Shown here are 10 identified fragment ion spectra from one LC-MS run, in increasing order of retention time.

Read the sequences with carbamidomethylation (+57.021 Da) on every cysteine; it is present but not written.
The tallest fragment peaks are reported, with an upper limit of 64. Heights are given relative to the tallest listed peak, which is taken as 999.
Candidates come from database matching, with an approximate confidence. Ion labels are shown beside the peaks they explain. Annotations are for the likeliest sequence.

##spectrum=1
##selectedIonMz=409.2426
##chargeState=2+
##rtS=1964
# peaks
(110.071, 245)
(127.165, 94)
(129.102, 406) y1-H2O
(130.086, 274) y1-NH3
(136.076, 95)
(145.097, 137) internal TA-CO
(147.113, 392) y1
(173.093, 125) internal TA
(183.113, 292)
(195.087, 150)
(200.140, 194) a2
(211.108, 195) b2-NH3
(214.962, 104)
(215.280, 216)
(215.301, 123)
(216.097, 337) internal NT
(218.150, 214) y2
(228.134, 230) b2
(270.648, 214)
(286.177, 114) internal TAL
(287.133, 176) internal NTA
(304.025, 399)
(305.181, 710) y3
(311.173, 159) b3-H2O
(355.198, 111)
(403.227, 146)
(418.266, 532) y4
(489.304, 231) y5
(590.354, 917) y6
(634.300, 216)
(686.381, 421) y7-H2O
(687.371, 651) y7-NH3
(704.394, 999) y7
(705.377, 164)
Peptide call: INTALSAK (99%)
Monoisotopic mass: 816.4705 Da
Error: +0.2 ppm
Protein: Large ribosomal subunit protein uL29 (rpmC, A0AAI8QFQ2)
Protein positions: 55-62
Organism: Helicobacter cinaedi

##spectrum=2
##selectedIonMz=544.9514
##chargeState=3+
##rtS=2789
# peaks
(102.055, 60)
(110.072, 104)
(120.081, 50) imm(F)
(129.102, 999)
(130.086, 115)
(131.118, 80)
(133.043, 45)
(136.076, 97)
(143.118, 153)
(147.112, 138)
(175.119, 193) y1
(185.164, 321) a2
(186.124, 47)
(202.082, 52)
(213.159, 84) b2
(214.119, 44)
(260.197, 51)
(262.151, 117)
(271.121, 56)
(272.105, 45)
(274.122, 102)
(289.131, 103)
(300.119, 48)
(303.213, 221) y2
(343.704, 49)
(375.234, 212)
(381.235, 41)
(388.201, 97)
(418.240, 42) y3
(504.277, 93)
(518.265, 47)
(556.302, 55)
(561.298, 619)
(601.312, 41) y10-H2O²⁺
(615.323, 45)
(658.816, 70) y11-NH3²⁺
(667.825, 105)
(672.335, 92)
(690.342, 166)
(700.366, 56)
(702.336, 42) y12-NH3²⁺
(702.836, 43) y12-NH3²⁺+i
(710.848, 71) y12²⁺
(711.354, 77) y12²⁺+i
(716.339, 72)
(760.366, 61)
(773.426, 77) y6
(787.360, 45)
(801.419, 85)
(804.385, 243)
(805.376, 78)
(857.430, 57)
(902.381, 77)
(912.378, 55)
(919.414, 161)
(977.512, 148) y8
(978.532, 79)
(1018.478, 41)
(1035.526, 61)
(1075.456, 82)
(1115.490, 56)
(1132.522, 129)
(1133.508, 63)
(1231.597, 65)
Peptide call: LVSNNQGFNQIDKR (90%)
Monoisotopic mass: 1631.8380 Da
Error: -3.4 ppm
Protein: Type II restriction endonuclease (HCBAA847_0473, A0AAI8MLI5)
Protein positions: 87-100
Organism: Helicobacter cinaedi
Likely also present: ICKVNVDNEGELSR (3+), giving y2 262.15, b2 274.12, y3 375.23, y4 504.28, y5 561.30, b5 615.32, y6 690.34, y7 804.39, y8 919.41, y9 1018.48, y10 1132.52

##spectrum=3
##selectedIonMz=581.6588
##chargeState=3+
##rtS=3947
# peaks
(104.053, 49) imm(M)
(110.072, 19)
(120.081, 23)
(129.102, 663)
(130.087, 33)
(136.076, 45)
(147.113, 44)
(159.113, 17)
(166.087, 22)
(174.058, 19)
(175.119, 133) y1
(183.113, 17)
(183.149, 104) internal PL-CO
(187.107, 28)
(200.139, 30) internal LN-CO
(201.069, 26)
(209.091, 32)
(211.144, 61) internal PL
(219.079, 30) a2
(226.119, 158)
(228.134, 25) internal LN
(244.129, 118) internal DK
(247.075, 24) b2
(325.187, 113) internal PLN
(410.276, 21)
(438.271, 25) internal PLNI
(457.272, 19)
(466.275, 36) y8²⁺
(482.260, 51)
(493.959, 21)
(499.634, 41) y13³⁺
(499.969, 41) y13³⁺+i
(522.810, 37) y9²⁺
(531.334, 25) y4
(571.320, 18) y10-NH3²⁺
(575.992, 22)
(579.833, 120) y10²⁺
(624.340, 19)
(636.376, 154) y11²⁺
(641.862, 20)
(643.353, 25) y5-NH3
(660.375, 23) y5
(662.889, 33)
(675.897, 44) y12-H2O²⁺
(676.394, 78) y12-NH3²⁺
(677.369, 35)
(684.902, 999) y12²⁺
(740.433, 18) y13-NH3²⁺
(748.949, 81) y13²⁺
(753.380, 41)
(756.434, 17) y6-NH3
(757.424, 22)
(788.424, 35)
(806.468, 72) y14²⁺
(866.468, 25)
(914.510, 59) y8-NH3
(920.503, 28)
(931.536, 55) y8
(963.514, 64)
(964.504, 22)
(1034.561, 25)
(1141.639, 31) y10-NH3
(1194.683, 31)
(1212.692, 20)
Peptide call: MDKPLNIGTIETVRR (99%)
Monoisotopic mass: 1741.9509 Da
Error: +2.1 ppm

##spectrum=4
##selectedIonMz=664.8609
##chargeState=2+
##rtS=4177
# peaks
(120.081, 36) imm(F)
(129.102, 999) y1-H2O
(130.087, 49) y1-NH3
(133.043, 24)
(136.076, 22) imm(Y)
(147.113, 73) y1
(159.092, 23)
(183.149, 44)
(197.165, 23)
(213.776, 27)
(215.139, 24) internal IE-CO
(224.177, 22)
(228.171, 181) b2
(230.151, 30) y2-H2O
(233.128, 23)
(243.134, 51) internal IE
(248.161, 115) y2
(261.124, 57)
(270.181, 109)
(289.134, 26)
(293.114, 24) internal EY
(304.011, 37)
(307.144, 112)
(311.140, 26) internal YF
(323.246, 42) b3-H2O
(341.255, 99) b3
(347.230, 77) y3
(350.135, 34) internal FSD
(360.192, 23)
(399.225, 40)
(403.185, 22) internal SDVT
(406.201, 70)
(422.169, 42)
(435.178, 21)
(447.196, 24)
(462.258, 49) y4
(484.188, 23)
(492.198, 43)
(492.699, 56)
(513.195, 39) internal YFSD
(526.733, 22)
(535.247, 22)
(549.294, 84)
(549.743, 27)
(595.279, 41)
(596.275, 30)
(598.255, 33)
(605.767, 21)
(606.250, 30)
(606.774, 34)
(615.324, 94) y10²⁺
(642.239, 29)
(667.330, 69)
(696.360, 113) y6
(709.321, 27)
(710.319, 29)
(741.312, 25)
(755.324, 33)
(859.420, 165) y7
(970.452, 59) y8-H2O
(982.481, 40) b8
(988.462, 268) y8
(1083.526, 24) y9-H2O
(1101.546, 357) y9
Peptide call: VKIEYFSDVTK (99%)
Monoisotopic mass: 1327.7024 Da
Error: +3.7 ppm
Protein: Outer membrane protein (hofD, A0AAI8MME2)
Protein positions: 386-396
Organism: Helicobacter cinaedi

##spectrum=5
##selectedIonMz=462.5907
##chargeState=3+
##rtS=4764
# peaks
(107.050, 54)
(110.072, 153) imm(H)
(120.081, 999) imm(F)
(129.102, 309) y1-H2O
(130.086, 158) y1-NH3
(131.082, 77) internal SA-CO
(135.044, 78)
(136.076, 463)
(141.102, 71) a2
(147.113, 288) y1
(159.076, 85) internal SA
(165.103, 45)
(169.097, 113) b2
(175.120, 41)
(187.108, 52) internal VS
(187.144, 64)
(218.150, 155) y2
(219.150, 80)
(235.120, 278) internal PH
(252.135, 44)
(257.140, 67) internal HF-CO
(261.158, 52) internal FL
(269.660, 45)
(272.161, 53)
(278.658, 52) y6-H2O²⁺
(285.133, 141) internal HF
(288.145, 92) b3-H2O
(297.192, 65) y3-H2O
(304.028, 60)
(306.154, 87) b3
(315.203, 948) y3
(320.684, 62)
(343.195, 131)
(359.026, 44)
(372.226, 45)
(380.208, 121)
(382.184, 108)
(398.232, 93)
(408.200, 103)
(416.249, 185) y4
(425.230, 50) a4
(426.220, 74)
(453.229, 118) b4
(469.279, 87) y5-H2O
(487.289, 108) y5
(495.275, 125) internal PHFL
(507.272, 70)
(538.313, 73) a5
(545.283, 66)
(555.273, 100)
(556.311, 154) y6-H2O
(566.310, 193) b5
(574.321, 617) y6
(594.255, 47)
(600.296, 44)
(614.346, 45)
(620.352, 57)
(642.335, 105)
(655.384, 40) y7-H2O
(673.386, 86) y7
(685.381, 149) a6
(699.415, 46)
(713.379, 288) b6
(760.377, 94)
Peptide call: APHFLFVSATPAK (99%)
Monoisotopic mass: 1384.7503 Da
Error: -0.0 ppm
Protein: UvrABC system protein B (uvrB, A0AAI8MHV7)
Protein positions: 388-400
Organism: Helicobacter cinaedi

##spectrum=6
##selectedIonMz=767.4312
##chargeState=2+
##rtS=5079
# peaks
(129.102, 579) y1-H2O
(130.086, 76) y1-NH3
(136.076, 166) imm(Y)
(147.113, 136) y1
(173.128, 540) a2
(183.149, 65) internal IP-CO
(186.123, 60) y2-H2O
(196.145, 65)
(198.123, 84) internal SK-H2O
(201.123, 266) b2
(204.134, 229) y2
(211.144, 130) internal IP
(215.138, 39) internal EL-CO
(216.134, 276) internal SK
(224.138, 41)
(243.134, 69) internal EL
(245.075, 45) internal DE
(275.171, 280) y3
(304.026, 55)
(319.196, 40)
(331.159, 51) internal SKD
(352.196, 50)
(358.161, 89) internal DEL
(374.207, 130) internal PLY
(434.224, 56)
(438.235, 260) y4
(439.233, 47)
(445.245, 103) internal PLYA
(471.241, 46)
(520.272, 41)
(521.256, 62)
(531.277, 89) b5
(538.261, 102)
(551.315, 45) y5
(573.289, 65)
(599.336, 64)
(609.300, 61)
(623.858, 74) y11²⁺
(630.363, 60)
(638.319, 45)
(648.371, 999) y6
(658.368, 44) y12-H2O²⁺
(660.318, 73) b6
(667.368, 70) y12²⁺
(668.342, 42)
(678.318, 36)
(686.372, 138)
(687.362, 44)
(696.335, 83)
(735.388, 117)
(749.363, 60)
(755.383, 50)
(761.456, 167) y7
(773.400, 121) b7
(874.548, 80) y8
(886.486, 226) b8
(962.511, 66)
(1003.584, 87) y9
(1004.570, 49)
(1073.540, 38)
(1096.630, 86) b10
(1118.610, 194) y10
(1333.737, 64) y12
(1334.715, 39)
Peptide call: SLSKDELIPLYAGK (99%)
Monoisotopic mass: 1532.8450 Da
Error: +1.8 ppm
Protein: Oligoendopeptidase (pepF, A0AAI8QGY9)
Protein positions: 437-450
Organism: Helicobacter cinaedi

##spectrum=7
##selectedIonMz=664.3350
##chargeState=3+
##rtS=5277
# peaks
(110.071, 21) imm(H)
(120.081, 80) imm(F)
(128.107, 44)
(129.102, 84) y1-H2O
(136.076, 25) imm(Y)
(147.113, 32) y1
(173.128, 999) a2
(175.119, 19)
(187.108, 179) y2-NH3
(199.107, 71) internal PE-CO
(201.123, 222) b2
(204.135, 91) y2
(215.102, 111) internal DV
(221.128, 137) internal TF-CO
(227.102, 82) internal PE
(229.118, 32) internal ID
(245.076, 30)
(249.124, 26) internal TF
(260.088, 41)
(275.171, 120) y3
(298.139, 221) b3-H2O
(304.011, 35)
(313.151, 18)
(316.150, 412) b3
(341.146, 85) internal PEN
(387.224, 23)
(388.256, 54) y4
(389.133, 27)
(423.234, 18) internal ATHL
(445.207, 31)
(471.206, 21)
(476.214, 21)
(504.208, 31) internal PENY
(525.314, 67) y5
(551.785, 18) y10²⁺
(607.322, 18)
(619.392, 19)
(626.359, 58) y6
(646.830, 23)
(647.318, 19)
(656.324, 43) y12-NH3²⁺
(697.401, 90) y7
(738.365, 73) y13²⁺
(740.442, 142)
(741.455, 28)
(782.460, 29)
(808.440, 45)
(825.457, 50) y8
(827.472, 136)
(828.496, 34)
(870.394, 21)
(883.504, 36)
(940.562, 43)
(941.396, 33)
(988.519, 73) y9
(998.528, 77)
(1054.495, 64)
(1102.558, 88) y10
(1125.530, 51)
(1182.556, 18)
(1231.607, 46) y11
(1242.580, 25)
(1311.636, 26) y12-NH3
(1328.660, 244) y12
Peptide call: SIDVTFPENYQATHLAGK (99%)
Monoisotopic mass: 1989.9796 Da
Error: +1.8 ppm
Protein: Trigger factor (tig, A0AAI8ML35)
Protein positions: 216-233
Organism: Helicobacter cinaedi
Likely also present: DSKDTYLLAFR (2+), giving y1 175.12, y5 619.39, y6 782.46, y7 883.50, y8 998.53

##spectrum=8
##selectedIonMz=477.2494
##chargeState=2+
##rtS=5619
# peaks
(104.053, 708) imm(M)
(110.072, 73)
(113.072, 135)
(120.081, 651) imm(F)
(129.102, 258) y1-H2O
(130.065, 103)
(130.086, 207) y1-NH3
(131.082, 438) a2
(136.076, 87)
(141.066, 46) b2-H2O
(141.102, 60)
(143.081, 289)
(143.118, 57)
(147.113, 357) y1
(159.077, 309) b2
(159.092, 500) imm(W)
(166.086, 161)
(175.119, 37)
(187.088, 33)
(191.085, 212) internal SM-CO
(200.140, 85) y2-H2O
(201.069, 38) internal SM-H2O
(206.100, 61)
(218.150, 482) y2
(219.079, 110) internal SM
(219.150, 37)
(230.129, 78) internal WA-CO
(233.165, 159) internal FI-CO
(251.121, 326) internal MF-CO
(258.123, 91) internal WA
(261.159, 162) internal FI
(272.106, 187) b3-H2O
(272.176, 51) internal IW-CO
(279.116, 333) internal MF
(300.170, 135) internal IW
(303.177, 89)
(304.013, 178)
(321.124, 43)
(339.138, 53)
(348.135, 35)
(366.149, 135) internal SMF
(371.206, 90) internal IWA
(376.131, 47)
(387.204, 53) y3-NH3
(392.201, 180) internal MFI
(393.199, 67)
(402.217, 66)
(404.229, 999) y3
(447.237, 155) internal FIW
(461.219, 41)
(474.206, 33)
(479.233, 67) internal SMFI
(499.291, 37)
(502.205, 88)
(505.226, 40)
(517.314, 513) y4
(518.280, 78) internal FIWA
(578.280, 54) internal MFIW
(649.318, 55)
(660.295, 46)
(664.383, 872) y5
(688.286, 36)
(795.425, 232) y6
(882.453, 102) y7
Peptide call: ASMFIWAK (99%)
Monoisotopic mass: 952.4841 Da
Error: +0.2 ppm
Protein: Aspartate aminotransferase (HCBAA847_0967, A0AAI8QGX5)
Protein positions: 330-337
Organism: Helicobacter cinaedi

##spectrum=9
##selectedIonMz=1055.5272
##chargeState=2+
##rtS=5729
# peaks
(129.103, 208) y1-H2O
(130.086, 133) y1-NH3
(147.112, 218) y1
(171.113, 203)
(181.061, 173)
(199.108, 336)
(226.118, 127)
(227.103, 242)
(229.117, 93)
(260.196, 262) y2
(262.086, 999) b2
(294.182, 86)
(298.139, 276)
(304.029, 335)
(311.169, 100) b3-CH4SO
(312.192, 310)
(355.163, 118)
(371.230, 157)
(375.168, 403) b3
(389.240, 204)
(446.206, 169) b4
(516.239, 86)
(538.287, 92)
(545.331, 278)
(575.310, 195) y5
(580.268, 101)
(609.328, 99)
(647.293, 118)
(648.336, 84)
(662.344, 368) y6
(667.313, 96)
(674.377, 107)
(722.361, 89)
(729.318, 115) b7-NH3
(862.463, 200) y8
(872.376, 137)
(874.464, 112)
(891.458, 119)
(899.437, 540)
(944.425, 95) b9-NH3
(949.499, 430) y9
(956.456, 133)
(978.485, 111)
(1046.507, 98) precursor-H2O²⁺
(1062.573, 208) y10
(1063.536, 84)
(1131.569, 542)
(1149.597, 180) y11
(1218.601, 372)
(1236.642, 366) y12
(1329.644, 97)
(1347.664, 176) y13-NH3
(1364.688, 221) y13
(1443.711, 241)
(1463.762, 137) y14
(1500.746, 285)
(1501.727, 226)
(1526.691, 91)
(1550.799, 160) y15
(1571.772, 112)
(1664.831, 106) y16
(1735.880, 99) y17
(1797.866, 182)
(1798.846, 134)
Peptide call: NM(ox)IANSVQSSISSLSSNNLK (99%)
Monoisotopic mass: 2109.0372 Da
Error: +1.3 ppm

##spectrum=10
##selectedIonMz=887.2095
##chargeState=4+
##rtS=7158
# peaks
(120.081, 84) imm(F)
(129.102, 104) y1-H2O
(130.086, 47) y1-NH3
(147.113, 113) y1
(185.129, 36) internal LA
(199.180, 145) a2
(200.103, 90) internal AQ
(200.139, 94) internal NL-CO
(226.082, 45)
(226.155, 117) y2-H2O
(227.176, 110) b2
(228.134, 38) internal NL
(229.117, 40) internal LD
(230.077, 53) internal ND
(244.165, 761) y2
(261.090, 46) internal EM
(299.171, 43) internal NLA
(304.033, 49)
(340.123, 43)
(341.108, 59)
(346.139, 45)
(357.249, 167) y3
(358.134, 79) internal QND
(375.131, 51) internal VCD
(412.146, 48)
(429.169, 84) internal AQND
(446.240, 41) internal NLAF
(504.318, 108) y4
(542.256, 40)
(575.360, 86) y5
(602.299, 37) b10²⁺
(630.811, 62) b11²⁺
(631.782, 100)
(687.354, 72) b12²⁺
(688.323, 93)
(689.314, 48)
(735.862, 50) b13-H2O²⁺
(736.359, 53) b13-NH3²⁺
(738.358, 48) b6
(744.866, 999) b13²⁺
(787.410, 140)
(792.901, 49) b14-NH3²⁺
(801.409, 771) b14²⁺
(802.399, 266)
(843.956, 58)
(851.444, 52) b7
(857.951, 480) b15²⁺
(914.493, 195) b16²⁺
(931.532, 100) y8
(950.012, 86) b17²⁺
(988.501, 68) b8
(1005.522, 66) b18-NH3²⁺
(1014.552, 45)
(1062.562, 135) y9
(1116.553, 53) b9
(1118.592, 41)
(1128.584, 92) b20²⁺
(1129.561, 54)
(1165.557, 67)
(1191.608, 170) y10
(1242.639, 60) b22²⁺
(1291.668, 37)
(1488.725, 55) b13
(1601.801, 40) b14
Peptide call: IIVCDHIHQSGLDLLLAQNDVEMENLAFIPK (99%)
Monoisotopic mass: 3544.8058 Da
Error: +0.9 ppm
Protein: D-3-phosphoglycerate dehydrogenase (serA, A0AAI8MLS1)
Protein positions: 5-35
Organism: Helicobacter cinaedi

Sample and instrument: Sampled organism(s): Helicobacter cinaedi CCUG 18818 = ATCC BAA-847. The sample: strain: ATCC BAA-847. Cleaved with trypsin. Instrument used: Q Exactive HF.